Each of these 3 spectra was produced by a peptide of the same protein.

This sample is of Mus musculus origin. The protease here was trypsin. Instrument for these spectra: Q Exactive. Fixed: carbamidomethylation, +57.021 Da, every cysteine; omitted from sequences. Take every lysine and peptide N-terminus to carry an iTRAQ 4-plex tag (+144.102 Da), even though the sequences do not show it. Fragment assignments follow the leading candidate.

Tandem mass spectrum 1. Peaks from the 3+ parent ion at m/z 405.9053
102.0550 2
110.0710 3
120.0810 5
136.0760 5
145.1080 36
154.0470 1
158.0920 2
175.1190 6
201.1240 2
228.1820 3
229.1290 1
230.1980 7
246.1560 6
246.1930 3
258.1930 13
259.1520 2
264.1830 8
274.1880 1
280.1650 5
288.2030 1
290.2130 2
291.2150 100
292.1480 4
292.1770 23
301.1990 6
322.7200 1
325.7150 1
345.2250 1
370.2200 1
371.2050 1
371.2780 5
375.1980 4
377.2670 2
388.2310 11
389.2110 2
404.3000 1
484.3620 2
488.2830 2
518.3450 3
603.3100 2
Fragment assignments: [(175.12, "y1 +R"), (246.16, "y2 +A"), (375.20, "y3 +E"), (488.28, "y4 +L"), (603.31, "y5 +D"), (258.19, "b1 +L"), (371.28, "b2 +L"), (484.36, "b3 +I"), (158.09, "y1-NH3"), (229.13, "y2-NH3"), (230.20, "a1"), (102.06, "E immonium"), (145.11, "intact tag")]
Best hit: LLIEDLEAR
Match confidence: 0.99

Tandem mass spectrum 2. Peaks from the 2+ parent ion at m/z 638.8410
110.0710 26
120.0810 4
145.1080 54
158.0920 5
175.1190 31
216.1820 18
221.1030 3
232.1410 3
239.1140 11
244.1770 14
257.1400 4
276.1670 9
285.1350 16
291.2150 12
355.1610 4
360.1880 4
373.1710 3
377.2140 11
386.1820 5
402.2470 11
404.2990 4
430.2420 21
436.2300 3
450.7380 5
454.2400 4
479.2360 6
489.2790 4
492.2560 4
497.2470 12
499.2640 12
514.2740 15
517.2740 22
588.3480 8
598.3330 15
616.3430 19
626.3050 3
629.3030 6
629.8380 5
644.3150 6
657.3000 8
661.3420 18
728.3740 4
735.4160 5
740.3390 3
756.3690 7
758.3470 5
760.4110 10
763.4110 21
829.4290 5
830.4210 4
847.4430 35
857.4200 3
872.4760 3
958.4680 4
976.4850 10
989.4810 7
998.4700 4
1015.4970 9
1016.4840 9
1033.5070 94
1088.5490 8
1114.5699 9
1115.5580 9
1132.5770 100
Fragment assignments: [(175.12, "y1 +R"), (276.17, "y2 +T"), (377.21, "y3 +T"), (514.27, "y4 +H"), (661.34, "y5 +F"), (760.41, "y6 +V"), (847.44, "y7 +S"), (976.49, "y8 +E"), (1033.51, "y9 +G"), (244.18, "b1 +V"), (430.24, "b3 +GE"), (517.27, "b4 +S"), (616.34, "b5 +V"), (763.41, "b6 +F"), (450.74, "b7++ +H"), (158.09, "y1-NH3"), (360.19, "y3-NH3"), (497.25, "y4-NH3"), (644.32, "y5-NH3"), (829.43, "y7-H2O"), (830.42, "y7-NH3"), (958.47, "y8-H2O"), (1015.50, "y9-H2O"), (1016.48, "y9-NH3"), (499.26, "b4-H2O"), (598.33, "b5-H2O"), (492.26, "b8-H2O++"), (216.18, "a1"), (402.25, "a3"), (489.28, "a4"), (588.35, "a5"), (735.42, "a6"), (629.84, "prec-H2O++"), (221.10, "int HT-H2O"), (239.11, "int HT"), (257.14, "int FH-CO"), (285.14, "int FH"), (373.17, "int GESV"), (386.18, "int FHT"), (110.07, "H immonium"), (120.08, "F immonium"), (145.11, "intact tag")]
Best hit: VGESVFHTTR
Match confidence: 0.99

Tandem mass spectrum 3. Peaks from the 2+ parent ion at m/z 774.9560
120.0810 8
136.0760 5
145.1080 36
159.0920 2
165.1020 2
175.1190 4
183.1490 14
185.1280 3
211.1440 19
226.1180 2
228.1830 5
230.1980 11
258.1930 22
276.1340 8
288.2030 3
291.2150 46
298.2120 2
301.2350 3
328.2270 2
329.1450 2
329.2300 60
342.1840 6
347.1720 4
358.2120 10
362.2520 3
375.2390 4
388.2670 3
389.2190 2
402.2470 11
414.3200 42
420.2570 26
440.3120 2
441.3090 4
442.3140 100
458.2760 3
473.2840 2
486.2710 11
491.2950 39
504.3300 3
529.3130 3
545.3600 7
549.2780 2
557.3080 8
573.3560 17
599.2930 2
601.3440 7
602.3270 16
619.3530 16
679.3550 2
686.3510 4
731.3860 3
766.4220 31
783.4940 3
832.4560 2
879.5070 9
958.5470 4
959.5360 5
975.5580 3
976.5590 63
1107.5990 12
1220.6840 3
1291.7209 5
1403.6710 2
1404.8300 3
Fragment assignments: [(291.22, "y1 +K"), (420.26, "y2 +E"), (491.30, "y3 +A"), (619.35, "y4 +Q"), (766.42, "y5 +F"), (879.51, "y6 +L"), (976.56, "y7 +P"), (1107.60, "y8 +M"), (1220.68, "y9 +L"), (1291.72, "y10 +A"), (258.19, "b1 +I"), (329.23, "b2 +A"), (442.31, "b3 +L"), (573.36, "b4 +M"), (783.49, "b6 +PL"), (402.25, "y2-H2O"), (473.28, "y3-H2O"), (601.34, "y4-H2O"), (602.33, "y4-NH3"), (958.55, "y7-H2O"), (959.54, "y7-NH3"), (230.20, "a1"), (301.24, "a2"), (414.32, "a3"), (545.36, "a4"), (183.15, "int PL-CO"), (185.13, "int AL"), (211.14, "int PL"), (276.13, "int FQ"), (329.15, "int QAE"), (342.18, "int LMP"), (347.17, "int FQA"), (358.21, "int PLF"), (389.22, "int LFQ"), (486.27, "int PLFQ"), (557.31, "int PLFQA"), (686.35, "int PLFQAE"), (120.08, "F immonium"), (145.11, "intact tag")]
Best hit: IALMPLFQAEK
Match confidence: 0.99

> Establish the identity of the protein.
NADH dehydrogenase [ubiquinone] 1 alpha subcomplex subunit 13 (Ndufa13, Q9ERS2).

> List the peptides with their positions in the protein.
LLIEDLEAR (60-68), IALMPLFQAEK (69-79), VGESVFHTTR (106-115).

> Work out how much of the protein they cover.
30 out of 144 residues (21%).